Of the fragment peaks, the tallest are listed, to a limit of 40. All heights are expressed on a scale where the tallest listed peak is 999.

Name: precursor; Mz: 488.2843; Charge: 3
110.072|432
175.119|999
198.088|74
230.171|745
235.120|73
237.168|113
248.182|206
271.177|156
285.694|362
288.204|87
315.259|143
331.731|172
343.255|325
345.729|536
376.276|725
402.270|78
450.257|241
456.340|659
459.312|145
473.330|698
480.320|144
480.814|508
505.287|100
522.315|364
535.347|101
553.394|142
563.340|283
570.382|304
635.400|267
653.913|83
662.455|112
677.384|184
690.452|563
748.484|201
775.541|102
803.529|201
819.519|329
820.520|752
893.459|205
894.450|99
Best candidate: [TMT6plex]-YGINTDPPK[TMT6plex]
Confidence in the match: high, 99%
Runners-up: none close
PTMs: a TMT 6/10/11-plex tag on the N-terminus and a TMT 6/10/11-plex tag on K9 | Calculated monoisotopic mass: 1461.8233 Da | Intensity explained: 33% | Bond coverage: 6 of 8 | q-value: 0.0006 | Protein match: Splicing factor 3B, subunit 6 (Sf3b6, M0R835) | Residues: 118-126
Assignments: tag ion at 230.17, y(2)^2 at 237.17, y(3)^2 at 285.69, y(1) at 376.28, b(2) at 450.26, y(2) at 473.33, a(3) at 535.35, b(3) at 563.34, y(3) at 570.38, b(4) at 677.38, b(6) at 893.46

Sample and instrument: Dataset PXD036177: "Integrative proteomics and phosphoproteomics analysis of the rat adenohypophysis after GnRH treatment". The sample originates from Rattus norvegicus. Recorded for this sample: material: adenohypophysis; multiplexed conditions: negative control and GnRH (gonadorelin) treated. Enzymatic digestion was performed using trypsin. Instrument and fragmentation method: Q Exactive HF, HCD.